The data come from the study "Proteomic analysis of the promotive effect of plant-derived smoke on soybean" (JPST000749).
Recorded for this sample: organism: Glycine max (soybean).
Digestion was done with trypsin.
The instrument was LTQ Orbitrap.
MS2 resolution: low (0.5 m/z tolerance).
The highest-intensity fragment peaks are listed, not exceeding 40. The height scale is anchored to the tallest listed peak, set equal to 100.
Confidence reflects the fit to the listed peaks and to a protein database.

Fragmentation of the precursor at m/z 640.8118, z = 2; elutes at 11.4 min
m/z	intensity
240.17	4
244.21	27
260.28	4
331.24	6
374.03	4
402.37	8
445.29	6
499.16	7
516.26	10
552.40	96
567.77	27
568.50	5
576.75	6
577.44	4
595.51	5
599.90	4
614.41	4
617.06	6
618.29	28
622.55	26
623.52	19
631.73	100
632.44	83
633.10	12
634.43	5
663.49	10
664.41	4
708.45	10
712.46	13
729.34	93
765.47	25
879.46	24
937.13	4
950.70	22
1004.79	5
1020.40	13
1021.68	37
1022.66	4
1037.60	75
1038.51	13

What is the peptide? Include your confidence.
* VC[+57.0215]AANGRPPNPQ (99%)

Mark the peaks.
| m/z | ion |
|---|---|
| 631.73 | parent-H2O²⁺ |
| 552.40 | y5 |
| 729.34 | b7 |
| 1037.60 | b10 |
| 1021.68 | y10 |
| 567.77 | b11²⁺ |
| 244.21 | y2 |
| 765.47 | y7 |
| 879.46 | y8 |
| 950.70 | y9 |
| 1020.40 | b10-NH3 |
| 1038.51 | b10 M+1 |
| 712.46 | b7-NH3 |
| 708.45 | y6 |
| 516.26 | b5 |
| 402.37 | b4 |
| 499.16 | b5-NH3 |
| 331.24 | b3 |
| 1022.66 | y10 M+1 |
| 260.28 | b2 |

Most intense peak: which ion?
m/z 631.73 = parent-H2O²⁺; the whole peptide after loss of water.

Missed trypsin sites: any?
Zero missed sites.

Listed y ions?
y2, y5, y6, y7, y8, y9 and y10.

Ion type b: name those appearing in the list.
b2, b3, b4, b5, b7, b10 and b11.